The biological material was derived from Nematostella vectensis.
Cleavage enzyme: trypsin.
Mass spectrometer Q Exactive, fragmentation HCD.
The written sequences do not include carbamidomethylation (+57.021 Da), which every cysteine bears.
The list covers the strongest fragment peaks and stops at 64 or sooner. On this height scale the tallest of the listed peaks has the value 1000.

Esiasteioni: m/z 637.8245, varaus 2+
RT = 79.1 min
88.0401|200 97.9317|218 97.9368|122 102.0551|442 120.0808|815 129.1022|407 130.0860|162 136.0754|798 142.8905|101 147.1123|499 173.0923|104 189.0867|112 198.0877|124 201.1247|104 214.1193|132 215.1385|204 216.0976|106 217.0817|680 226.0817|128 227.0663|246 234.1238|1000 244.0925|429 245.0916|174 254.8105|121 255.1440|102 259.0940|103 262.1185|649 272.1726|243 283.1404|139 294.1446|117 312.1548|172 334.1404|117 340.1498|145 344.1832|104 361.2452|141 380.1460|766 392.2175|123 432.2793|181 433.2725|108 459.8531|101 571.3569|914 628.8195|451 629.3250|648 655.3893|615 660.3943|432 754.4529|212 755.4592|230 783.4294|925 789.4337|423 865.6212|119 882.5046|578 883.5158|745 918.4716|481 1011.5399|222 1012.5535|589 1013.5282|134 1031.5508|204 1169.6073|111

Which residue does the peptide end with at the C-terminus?
Lysine, i.e. K.

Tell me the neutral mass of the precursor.
Using (m/z − 1.00728) × 2, the mass is 1273.634 Da.

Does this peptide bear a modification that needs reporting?
No, there is none to report.

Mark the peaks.
  147.1123 y1
  361.2452 y3
  432.2793 y4
  660.3943 y6
  789.4337 y7
  918.4716 y8
  1031.5508 y9
  244.0925 b2
  129.1022 y1-H2O
  130.0860 y1-NH3
  226.0817 b2-H2O
  227.0663 b2-NH3
  340.1498 b3-NH3
  216.0976 a2
  628.8195 parent-H2O++
  629.3250 parent-NH3++
  88.0401 imm. D
  102.0551 imm. E

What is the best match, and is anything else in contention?
QDIEELDATLK
P(correct): 0.90

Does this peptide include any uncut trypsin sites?
There are none.

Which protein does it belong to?
Myosin motor domain-containing protein (NEMVEDRAFT_v1g60683, A7RUF8), residues 234 to 244.